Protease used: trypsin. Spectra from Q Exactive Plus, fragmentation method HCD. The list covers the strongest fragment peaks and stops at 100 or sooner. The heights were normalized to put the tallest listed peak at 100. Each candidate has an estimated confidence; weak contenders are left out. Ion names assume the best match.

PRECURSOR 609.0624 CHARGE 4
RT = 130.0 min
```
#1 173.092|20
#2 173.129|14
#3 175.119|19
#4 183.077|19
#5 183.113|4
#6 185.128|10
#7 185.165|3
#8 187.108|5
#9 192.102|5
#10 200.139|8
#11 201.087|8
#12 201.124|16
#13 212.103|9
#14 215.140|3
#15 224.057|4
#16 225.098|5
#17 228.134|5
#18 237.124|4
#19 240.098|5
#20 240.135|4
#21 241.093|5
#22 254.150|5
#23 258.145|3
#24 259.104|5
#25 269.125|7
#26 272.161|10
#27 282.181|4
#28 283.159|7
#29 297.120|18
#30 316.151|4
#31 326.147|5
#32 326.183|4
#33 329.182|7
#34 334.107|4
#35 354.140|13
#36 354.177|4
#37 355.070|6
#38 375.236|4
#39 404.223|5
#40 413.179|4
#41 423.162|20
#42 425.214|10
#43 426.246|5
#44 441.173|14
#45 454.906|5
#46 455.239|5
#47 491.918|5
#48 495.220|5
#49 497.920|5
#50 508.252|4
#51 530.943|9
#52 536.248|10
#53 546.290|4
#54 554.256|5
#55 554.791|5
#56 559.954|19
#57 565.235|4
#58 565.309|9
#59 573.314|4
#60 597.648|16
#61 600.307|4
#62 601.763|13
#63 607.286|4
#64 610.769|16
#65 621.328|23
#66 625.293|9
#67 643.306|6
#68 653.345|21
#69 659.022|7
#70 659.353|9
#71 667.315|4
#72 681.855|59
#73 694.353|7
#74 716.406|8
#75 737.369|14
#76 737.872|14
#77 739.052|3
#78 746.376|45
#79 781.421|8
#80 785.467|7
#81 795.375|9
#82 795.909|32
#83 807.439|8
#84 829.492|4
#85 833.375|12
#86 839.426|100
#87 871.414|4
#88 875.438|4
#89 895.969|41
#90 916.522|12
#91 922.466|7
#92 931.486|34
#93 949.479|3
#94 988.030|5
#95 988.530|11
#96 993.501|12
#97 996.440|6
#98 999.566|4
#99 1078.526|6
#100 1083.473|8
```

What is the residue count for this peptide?
Peptide length = 24 residues.

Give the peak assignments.
y1 +R = 175.119, y4 +FKD = 565.309, y4++ = 283.159, y5 +E = 694.353, y6 +I = 807.439, y6++ = 404.223, y7 +D = 922.466, y8 +A = 993.501, y11++ +PSK = 653.345, y12++ +G = 681.855, y12+++ = 454.906, y13++ +E = 746.376, y13+++ = 497.920, y14++ +V = 795.909, y14+++ = 530.943, y15++ +S = 839.426, y15+++ = 559.954, y16++ +I = 895.969, y16+++ = 597.648, y17++ +A = 931.486, y17+++ = 621.328, y18++ +L = 988.030, y18+++ = 659.022, b2 +EA = 201.087, b8 = 643.306, y13-H2O++ = 737.369, b2-H2O = 183.077, b3-H2O = 240.098, b4-H2O = 297.120, b5-H2O = 354.140, b6-H2O = 441.173, b7-H2O = 554.256, b8-H2O = 625.293, a2 = 173.092, int. SL-CO = 173.129, int. SL-H2O = 183.113, int. LA = 185.128, int. SV = 187.108, int. KA = 200.139, int. SL = 201.124, int. GSL-H2O = 240.135, int. SLA-H2O = 254.150, int. GSL = 258.145, int. GGGS = 259.104, int. SLA = 272.161, int. SVE = 316.151, int. GSLA = 329.182, y12+++ 13C = 455.239, y18+++ 13C = 659.353, y13-H2O++ 13C = 737.872, y18++ 13C = 988.530

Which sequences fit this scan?
EAGGGSLAISVEGPSKADIEFKDR 99%

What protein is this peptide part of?
Filamin-A (cher, Q9VEN1), residues 1831 to 1854 (shared; other genes: 2).

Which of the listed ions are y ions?
y1, y4, y5, y6, y7, y8, y11, y12, y13, y14, y15, y16, y17 and y18.

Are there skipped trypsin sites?
Missed cleavages: 2; C-terminal to K16 and K22.